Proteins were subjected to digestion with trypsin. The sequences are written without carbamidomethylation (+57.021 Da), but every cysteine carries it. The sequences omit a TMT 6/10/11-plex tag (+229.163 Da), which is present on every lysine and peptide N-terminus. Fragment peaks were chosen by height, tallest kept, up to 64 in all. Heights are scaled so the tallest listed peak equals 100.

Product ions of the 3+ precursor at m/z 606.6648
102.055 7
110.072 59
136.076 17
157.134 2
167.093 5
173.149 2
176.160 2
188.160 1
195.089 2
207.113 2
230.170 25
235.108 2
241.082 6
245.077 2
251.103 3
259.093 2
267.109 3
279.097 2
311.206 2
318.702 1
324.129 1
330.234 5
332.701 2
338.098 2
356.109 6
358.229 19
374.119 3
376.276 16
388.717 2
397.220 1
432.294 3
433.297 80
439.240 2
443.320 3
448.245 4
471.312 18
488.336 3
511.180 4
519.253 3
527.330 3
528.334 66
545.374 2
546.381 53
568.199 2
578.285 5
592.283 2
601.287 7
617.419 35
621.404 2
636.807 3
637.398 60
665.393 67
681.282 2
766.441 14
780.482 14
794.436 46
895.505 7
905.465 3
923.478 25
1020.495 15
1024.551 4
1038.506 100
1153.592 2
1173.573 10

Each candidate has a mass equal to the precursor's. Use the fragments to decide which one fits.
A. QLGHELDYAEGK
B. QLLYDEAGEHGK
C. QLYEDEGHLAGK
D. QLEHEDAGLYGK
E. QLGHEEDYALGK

Candidate E: QLGHEEDYALGK. How many b and y ions match? 9 for A, 4 for B, 6 for C, 4 for D and 17 for E.

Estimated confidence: 99%
Assignments:
mz,ion
102.055,E immonium
110.072,H immonium
136.076,Y immonium
167.093,internal-GH-28
195.089,internal-GH
207.113,internal-YA-28
230.170,cleaved tag
235.108,internal-YA
241.082,internal-EE-18
245.077,internal-ED
251.103,internal-DY-28
259.093,internal-EE
267.109,internal-HE
279.097,internal-DY
324.129,internal-GHE
330.234,a1
356.109,internal-EED-18
358.229,b1
374.119,internal-EED
376.276,y1
388.717,b5-18(2+)
433.297,y2
443.320,a2
471.312,b2
511.180,internal-HEED
528.334,b3
546.381,y3
592.283,b8-18(2+)
601.287,b8(2+)
617.419,y4
636.807,b9(2+)
637.398,a4
665.393,b4
766.441,a5
780.482,y5
794.436,b5
895.505,y6
905.465,b6-18
923.478,b6
1020.495,b7-18
1024.551,y7
1038.506,b7
1153.592,y8